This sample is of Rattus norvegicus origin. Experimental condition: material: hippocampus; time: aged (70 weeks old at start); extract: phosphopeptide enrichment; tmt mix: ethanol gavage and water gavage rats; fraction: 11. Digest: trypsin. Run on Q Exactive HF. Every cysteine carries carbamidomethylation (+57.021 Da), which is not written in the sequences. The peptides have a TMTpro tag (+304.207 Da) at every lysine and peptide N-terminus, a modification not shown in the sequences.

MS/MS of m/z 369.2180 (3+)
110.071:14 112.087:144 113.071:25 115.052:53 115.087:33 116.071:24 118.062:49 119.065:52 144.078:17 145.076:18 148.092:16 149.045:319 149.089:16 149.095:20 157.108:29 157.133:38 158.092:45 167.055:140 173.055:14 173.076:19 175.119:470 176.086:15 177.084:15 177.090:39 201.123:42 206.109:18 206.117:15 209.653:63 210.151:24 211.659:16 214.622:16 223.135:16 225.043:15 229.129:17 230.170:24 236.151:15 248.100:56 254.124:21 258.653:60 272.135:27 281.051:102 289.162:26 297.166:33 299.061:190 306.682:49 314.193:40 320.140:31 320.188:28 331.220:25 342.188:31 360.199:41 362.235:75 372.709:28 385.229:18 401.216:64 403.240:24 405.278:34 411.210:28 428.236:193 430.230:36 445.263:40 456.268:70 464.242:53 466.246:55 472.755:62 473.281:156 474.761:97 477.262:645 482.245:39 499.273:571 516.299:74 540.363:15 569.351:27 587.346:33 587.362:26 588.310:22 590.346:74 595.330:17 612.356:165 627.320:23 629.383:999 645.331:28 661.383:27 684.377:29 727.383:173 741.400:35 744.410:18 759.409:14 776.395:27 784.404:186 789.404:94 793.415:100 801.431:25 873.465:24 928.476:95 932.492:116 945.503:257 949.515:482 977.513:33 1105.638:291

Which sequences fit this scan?
1. GDIANRR	0.99

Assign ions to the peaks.
112.087 imm(R-NH3)
157.108 y1-H2O
158.092 y1-NH3
175.119 y1
214.622 y3-NH3^2
223.135 y3^2
258.653 y4^2
306.682 y5-NH3^2
314.193 y2-NH3
331.220 y2
342.188 internal ANR
362.235 b1
372.709 y6^2
428.236 y3-NH3
445.263 y3
477.262 b2
499.273 y4-NH3
516.299 y4
590.346 b3
612.356 y5-NH3
629.383 y5
661.383 b4
727.383 y6-NH3
744.410 y6
1105.638 parent

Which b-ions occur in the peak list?
b1, b2, b3 and b4.

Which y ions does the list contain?
y1, y2, y3, y4, y5 and y6.

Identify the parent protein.
Spectrin alpha chain, non-erythrocytic 1 (Sptan1, P16086), residues 1520 to 1526; it is shared, with other genes numbering 2.